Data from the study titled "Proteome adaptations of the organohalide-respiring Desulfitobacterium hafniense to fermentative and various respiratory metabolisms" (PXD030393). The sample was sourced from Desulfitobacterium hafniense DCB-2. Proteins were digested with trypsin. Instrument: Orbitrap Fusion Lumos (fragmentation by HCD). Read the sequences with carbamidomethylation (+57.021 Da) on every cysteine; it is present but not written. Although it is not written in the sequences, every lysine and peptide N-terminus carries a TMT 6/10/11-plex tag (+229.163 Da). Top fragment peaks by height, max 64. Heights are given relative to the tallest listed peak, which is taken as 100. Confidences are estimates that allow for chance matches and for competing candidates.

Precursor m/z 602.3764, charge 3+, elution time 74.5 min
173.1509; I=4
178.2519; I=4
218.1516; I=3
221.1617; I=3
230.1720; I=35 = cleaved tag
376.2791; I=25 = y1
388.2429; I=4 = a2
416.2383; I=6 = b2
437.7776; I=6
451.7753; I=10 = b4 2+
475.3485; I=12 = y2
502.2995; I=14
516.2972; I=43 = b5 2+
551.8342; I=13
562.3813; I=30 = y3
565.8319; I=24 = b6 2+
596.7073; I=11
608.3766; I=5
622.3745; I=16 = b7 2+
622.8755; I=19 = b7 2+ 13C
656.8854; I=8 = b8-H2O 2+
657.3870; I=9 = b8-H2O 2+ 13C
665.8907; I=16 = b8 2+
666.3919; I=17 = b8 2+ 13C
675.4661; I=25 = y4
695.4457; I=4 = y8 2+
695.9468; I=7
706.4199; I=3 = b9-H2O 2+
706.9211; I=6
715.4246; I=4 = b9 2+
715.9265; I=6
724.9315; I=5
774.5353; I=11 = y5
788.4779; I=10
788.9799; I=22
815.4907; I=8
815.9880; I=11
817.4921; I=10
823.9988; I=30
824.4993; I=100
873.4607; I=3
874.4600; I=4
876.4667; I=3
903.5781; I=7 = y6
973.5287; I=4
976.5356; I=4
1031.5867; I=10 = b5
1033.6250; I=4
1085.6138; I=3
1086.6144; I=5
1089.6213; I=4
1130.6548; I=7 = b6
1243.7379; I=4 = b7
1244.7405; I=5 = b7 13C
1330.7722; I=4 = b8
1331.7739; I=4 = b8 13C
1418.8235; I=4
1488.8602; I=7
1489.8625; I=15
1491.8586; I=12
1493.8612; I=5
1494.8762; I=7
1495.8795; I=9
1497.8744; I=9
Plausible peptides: {"GEKEEVLSVK": "very high, 99%"}
PTMs: only the fixed ones | Mass error: +8.8 ppm | Backbone bonds with an ion: 7 of 9 | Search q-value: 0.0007 | Species: Desulfitobacterium hafniense | Neutral mass: 1804.107 Da | Order taken from the database: G1-E2, K3-E4